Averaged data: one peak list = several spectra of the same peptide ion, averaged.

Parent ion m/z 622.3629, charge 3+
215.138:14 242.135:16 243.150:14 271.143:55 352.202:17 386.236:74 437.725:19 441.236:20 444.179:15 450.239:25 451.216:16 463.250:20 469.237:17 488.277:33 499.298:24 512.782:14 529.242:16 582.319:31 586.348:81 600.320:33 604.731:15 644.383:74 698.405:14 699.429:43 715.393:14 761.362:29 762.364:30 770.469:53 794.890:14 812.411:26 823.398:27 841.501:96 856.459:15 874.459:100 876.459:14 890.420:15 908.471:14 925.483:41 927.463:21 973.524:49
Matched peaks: 386.236 y4+, 586.348 y6+, 699.429 y7+, 770.469 y8+, 841.501 y9+, 600.320 b7+, 812.411 b9+, 925.483 b10+, 469.237 b6-H2O+, 582.319 b7-H2O+
Best hit: LGGSATLPDLVAALSLPAAK
Est. probability: 0.90
Modified residues: none; Order not shown by the fragments: L1-L7, P8-D9, S15-L16, P17-K20

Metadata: The material is from Zea mays. The experiment used CID for fragmentation.